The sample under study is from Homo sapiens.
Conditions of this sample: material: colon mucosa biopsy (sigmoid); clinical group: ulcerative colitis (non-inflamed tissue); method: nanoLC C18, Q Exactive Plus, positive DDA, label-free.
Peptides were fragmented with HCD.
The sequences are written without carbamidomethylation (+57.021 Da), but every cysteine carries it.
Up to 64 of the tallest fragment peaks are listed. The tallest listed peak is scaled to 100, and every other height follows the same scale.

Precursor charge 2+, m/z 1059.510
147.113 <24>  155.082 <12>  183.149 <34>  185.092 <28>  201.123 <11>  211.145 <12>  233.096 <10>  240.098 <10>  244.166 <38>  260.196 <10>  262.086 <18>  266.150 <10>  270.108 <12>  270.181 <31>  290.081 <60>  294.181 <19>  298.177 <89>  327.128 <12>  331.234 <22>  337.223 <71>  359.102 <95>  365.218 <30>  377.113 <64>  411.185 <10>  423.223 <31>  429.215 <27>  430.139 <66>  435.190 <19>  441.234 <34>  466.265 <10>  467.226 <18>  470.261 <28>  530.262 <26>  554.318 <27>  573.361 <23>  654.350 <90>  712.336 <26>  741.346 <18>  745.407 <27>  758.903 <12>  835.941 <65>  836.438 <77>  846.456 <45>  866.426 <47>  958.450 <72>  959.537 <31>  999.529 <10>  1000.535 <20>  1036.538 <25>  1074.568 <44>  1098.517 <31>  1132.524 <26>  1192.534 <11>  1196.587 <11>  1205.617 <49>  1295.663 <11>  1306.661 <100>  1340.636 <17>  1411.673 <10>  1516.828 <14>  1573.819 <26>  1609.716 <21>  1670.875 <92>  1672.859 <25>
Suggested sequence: CESAPGPITMDLTGDLEALK
Match confidence: 99%
Also possible: -
Mods: only the fixed ones; Elemental formula: C89H148N22O33S2; Explained intensity: 51%; Bond coverage: 15 of 19; Species: Homo sapiens; Measured neutral mass: 2117.005 Da; Stretches of unproven order: C1-E2, P7-I8, G14-D15, L16-E17
Annotation: y(1) at 147.11 | internal-PG at 155.08 | internal-PI-CO at 183.15 | internal-PI at 211.15 | internal-TM at 233.10 | y(2) at 260.20 | a(2) at 262.09 | b(2) at 290.08 | y(3) at 331.23 | b(3)-H2O at 359.10 | internal-PGPI at 365.22 | b(3) at 377.11 | b(4)-H2O at 430.14 | internal-PGPIT at 466.27 | y(5) at 573.36 | y(7) at 745.41 | y(14)^2+ at 758.90 | y(16)^2+ at 835.94 | y(16)^2+ 13C at 836.44 | y(8) at 846.46 | y(9) at 959.54 | y(10) at 1074.57 | y(11) at 1205.62 | y(12) at 1306.66 | y(15) at 1573.82 | y(16) at 1670.88